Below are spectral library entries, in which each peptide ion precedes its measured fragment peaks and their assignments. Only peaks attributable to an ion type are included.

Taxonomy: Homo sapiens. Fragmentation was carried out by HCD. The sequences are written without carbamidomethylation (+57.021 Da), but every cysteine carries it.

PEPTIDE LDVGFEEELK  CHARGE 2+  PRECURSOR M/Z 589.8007
84.045 | 0.02 "imm. E-H2O"
84.081 | 0.05 "imm. K-NH3"
86.097 | 1.00 "imm. L/I"
102.056 | 0.03 "imm. E"
120.081 | 0.23 "imm. F"
129.102 | 0.08 "y1-H2O"
130.086 | 0.04 "y1-NH3"
147.113 | 0.10 "y1"
157.097 | 0.03 "int(VG)"
201.123 | 0.14 "a2"
205.097 | 0.02 "int(GF)"
229.118 | 0.27 "b2"
259.091 | 0.04 "int(EE)"
260.197 | 0.11 "y2"
272.124 | 0.02 "int(DVG)"
371.229 | 0.02 "y3-H2O"
389.239 | 0.04 "y3"
518.281 | 0.05 "y4"
647.321 | 0.06 "y5"
794.393 | 0.09 "y6"
851.413 | 0.37 "y7"
950.480 | 0.18 "y8"
1065.507 | 0.13 "y9"
Assignment confidence: 99%